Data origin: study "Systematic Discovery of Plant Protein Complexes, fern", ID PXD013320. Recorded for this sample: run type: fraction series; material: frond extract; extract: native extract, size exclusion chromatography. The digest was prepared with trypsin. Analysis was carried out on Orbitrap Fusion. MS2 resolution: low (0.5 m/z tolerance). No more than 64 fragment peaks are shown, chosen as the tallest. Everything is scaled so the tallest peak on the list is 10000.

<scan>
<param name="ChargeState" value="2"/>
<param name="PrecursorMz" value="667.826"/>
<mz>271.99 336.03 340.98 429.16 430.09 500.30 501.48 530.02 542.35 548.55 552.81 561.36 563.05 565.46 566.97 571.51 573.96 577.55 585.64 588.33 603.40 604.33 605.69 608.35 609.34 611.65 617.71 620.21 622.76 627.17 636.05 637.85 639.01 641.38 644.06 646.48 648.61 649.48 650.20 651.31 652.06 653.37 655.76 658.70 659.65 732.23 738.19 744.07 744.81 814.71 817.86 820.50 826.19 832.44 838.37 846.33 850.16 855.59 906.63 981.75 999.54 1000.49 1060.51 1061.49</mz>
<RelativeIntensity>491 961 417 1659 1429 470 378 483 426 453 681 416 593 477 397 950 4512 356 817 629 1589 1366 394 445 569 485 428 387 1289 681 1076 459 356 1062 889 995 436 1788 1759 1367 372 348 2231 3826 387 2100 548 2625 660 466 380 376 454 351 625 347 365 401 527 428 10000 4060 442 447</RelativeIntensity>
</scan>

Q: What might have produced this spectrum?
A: GMM[Oxidation]PGIQDTLQK
Conf.: 90%
Lower-ranked matches: GM[Oxidation]MPGIQDTLQK, 10%

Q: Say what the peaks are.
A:
336.03,b3
573.96,y10²⁺
603.40,b6
658.70,prec-H2O²⁺
732.23,y6
846.33,b8
999.54,y9
1000.49,y9 M+1
1060.51,b10